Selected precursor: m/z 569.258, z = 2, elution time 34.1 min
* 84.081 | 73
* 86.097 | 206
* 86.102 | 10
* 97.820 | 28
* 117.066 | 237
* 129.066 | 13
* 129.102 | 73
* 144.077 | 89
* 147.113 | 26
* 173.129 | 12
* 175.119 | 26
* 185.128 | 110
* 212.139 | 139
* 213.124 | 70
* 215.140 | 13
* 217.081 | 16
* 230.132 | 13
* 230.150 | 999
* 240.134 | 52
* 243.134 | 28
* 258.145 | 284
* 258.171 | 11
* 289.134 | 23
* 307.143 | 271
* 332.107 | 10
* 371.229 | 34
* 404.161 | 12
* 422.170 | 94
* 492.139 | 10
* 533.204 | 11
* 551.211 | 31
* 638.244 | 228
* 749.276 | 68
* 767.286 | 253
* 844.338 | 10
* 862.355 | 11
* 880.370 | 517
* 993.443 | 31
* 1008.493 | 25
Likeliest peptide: (cam)-SLLESEDC(cam)K
Assignment confidence: likely
Not ruled out: n/a
Ions assigned:
* 84.081 | 73 = Imm-K-NH3
* 86.097 | 206 = Imm-L/I
* 86.102 | 10 = ?
* 97.820 | 28 = ?
* 117.066 | 237 = a1
* 129.066 | 13 = ?
* 129.102 | 73 = y1-H2O
* 144.077 | 89 = ?
* 147.113 | 26 = y1
* 173.129 | 12 = ?
* 175.119 | 26 = ?
* 185.128 | 110 = ?
* 212.139 | 139 = ?
* 213.124 | 70 = ?
* 215.140 | 13 = internal-LE-CO
* 217.081 | 16 = internal-ES
* 230.132 | 13 = ?
* 230.150 | 999 = a2
* 240.134 | 52 = b2-H2O
* 243.134 | 28 = internal-LE
* 258.145 | 284 = b2
* 258.171 | 11 = ?
* 289.134 | 23 = y2-H2O
* 307.143 | 271 = y2
* 332.107 | 10 = internal-SED
* 371.229 | 34 = b3
* 404.161 | 12 = y3-H2O
* 422.170 | 94 = y3
* 492.139 | 10 = internal-SEDC(cam)
* 533.204 | 11 = y4-H2O
* 551.211 | 31 = y4
* 638.244 | 228 = y5
* 749.276 | 68 = y6-H2O
* 767.286 | 253 = y6
* 844.338 | 10 = ?
* 862.355 | 11 = y7-H2O
* 880.370 | 517 = y7
* 993.443 | 31 = ?
* 1008.493 | 25 = ?

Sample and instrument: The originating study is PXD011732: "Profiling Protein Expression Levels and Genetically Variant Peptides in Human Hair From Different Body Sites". Sample origin: Homo sapiens. Digest: trypsin. MS/MS on Q Exactive, fragmentation by HCD.